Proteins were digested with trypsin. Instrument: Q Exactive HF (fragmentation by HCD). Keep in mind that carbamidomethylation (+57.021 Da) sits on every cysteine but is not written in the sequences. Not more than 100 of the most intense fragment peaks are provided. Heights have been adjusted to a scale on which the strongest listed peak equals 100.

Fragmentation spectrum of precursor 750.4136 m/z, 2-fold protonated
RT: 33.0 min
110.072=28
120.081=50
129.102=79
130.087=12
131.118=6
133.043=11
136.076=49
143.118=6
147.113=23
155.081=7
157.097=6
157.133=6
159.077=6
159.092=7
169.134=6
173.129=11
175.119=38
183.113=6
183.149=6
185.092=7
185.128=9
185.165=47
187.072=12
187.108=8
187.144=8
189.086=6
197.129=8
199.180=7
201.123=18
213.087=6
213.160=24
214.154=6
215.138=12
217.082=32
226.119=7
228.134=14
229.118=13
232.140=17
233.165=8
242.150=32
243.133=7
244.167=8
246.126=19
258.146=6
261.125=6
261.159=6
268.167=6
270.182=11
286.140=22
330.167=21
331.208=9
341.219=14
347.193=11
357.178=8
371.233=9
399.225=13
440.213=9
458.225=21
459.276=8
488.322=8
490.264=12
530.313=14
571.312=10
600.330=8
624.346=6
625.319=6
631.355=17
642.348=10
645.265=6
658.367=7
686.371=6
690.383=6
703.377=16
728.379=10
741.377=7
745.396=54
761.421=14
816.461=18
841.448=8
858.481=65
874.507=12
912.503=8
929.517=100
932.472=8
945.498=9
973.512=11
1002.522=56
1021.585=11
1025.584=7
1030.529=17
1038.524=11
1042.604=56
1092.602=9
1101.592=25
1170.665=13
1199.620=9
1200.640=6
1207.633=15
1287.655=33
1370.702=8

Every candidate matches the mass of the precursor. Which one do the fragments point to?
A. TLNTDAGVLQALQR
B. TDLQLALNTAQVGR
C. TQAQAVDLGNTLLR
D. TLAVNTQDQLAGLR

Option B, TDLQLALNTAQVGR. How many b and y ions match? 2 for A, 15 for B, 2 for C and 4 for D.

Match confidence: 0.99
Fragment assignments:
175.119 → y1
189.086 → a2
217.082 → b2
232.140 → y2
330.167 → b3
331.208 → y3
357.178 → int. DLQ
440.213 → b4-18
458.225 → b4
530.313 → y5
571.312 → b5
625.319 → b6-17
631.355 → y6
642.348 → b6
728.379 → y7-17
745.396 → y7
841.448 → y8-17
858.481 → y8
912.503 → y9-17
929.517 → y9
1025.584 → y10-17
1042.604 → y10
1170.665 → y11
Looks chimeric with: KYDAFLASDSLIR (2+, m/z 749.90): y4 488.322, y6 690.383, y7 761.421, y8 874.507, y10 1092.602, y11 1207.633, y12 1370.702